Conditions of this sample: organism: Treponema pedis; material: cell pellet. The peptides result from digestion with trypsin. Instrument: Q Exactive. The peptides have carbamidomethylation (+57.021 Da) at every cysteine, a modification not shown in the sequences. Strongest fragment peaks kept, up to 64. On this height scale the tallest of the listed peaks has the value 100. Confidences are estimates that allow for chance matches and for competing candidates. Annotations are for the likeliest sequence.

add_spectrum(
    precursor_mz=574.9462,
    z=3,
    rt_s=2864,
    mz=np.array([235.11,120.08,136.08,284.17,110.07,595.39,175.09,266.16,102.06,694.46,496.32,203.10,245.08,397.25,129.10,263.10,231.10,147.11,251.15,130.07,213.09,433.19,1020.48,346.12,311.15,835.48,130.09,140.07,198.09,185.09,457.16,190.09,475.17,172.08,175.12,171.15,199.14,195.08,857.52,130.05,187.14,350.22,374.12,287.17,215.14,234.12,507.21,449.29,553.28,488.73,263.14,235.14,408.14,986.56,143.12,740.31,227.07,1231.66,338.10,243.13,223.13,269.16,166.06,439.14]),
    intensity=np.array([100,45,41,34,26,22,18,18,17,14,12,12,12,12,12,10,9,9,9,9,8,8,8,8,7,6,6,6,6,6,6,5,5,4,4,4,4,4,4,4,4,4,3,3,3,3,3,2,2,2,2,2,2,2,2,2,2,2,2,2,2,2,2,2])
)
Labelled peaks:
147.11 y1 +K
284.17 y2 +H
397.25 y3 +I
496.32 y4 +V
595.39 y5 +V
694.46 y6 +V
857.52 y7 +Y
986.56 y8 +E
263.10 b2 +DF
129.10 y1-H2O
130.09 y1-NH3
266.16 y2-H2O
235.11 a2
171.15 int(VV-CO)
199.14 int(VV)
203.10 int(ET-CO)
213.09 int(ET-H2O)
227.07 int(ED-H2O)
231.10 int(ET)
235.14 int(YV-CO)
245.08 int(ED)
251.15 int(IH)
263.14 int(YV)
346.12 int(TED)
350.22 int(VIH)
408.14 int(DEY)
449.29 int(VVIH)
507.21 int(FETE)
102.06 imm. E
110.07 imm. H
120.08 imm. F
136.08 imm. Y
Putative IDs:
* DFETEDEYVVVIHK, 0.99
Molecular formula: C78H115N17O27 | Calculated monoisotopic mass: 1721.8148 Da | Precursor error: +1.1 ppm | Explained intensity: 76% | Cleavages seen: 9 of 13 | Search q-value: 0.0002 | Precursor neutral mass: 1721.817 Da | Residues whose order the peaks leave open: D1-F2, E3-D6